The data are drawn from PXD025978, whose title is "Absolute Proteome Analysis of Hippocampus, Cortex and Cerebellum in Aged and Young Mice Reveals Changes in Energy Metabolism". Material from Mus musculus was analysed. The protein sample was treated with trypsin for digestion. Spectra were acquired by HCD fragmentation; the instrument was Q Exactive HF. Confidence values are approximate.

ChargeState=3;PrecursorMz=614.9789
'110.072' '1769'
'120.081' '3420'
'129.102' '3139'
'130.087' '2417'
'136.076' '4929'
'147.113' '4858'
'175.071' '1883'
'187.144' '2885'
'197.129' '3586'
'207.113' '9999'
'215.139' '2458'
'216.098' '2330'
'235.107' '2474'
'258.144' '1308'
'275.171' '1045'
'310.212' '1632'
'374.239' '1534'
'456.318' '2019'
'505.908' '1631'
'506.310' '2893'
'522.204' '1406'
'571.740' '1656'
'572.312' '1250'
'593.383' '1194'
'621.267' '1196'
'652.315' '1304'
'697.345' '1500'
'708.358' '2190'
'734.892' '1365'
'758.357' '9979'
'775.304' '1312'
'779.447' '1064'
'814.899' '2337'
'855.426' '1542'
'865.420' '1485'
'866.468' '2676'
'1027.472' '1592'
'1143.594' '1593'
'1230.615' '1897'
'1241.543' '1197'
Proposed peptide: LTLPDTCRSDHMVVQK 0.90
Monoisotopic mass: 1841.9128 Da
Precursor mass error: +1.1 ppm
Bond coverage: 7 of 15
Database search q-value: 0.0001
Protein: AP-3 complex subunit beta-2 (Ap3b2, Q9JME5)
Precursor neutral mass: 1841.915 Da
Residues whose order the peaks leave open: P4-D5, T6-V13
Fragment annotation:
'110.072' '1769' "imm(H)"
'120.081' '3420' "?"
'129.102' '3139' "y1-18"
'130.087' '2417' "y1-17"
'136.076' '4929' "?"
'147.113' '4858' "y1"
'175.071' '1883' "?"
'187.144' '2885' "a2"
'197.129' '3586' "b2-18"
'207.113' '9999' "?"
'215.139' '2458' "b2"
'216.098' '2330' "?"
'235.107' '2474' "?"
'258.144' '1308' "y2-17"
'275.171' '1045' "y2"
'310.212' '1632' "b3-18"
'374.239' '1534' "y3"
'456.318' '2019' "?"
'505.908' '1631' "y13^3"
'506.310' '2893' "?"
'522.204' '1406' "?"
'571.740' '1656' "?"
'572.312' '1250' "?"
'593.383' '1194' "?"
'621.267' '1196' "?"
'652.315' '1304' "y11^2"
'697.345' '1500' "?"
'708.358' '2190' "?"
'734.892' '1365' "?"
'758.357' '9979' "y13^2"
'775.304' '1312' "?"
'779.447' '1064' "?"
'814.899' '2337' "y14^2"
'855.426' '1542' "?"
'865.420' '1485' "y15^2"
'866.468' '2676' "?"
'1027.472' '1592' "?"
'1143.594' '1593' "?"
'1230.615' '1897' "?"
'1241.543' '1197' "?"